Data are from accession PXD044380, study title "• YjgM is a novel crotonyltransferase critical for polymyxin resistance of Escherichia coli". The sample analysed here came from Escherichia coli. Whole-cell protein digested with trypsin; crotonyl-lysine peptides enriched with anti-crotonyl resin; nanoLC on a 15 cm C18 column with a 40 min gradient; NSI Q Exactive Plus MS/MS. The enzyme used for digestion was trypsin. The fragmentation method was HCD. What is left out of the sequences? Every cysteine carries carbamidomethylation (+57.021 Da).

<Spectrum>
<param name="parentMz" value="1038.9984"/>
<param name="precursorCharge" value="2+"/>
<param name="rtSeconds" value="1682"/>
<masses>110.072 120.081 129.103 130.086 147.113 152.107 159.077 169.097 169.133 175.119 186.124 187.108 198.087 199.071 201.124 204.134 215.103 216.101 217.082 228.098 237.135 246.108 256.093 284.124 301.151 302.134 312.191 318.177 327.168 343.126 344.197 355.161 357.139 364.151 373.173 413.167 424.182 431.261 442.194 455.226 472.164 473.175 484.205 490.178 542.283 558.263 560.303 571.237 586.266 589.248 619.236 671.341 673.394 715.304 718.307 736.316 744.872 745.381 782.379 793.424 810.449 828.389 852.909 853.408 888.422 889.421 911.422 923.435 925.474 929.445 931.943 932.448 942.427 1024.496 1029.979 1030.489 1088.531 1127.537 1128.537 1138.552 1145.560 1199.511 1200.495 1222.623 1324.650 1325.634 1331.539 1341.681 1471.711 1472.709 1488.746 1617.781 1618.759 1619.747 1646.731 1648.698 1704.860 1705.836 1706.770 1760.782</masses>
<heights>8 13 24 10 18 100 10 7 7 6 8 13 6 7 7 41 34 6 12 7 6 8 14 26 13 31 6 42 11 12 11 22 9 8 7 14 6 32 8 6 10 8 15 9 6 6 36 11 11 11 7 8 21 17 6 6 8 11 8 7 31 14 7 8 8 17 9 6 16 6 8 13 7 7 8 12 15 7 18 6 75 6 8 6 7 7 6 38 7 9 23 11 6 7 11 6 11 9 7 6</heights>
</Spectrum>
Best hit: VDSASEFK(+68.03)GYDHLELNGK
Confidence in the match: 99%
Modified residues: crotonylation on K8
Theoretical neutral mass: 2075.9800 Da
Mass error: +1.1 ppm
Matched intensity: 66%
Organism: Escherichia coli
Measured neutral mass: 2075.982 Da
Order not shown by the fragments: V1-D2
Fragment ions: 110.072 [Imm-H], 120.081 [Imm-F], 129.103 [y1-H2O], 130.086 [y1-NH3], 147.113 [y1], 159.077 [int SA], 186.124 [y2-H2O], 187.108 [a2], 199.071 [int SE-H2O], 204.134 [y2], 215.103 [b2], 217.082 [int SE], 228.098 [int SAS-H2O], 246.108 [int SAS], 284.124 [b3-H2O], 301.151 [y3-NH3], 302.134 [b3], 318.177 [y3], 344.197 [int FK(+68.03)], 355.161 [b4-H2O], 364.151 [int SEF], 373.173 [b4], 431.261 [y4], 442.194 [b5-H2O], 473.175 [int GYDH], 560.303 [y5], 571.237 [b6-H2O], 589.248 [b6], 671.341 [y11²⁺], 673.394 [y6], 718.307 [b7-H2O], 736.316 [b7], 744.872 [y12²⁺], 745.381 [y12²⁺ iso1], 793.424 [y7-NH3], 810.449 [y7], 852.909 [y14²⁺], 853.408 [y14²⁺ iso1], 888.422 [y15²⁺], 923.435 [y16-NH3²⁺], 925.474 [y8], 931.943 [y16²⁺], 932.448 [b8], 1029.979 [p-H2O²⁺], 1030.489 [p-NH3²⁺], 1088.531 [y9], 1127.537 [y10-H2O], 1128.537 [y10-NH3], 1145.560 [y10], 1324.650 [y11-NH3], 1341.681 [y11], 1471.711 [y12-NH3], 1472.709 [y12-NH3 iso1], 1488.746 [y12], 1617.781 [y13], 1646.731 [b14]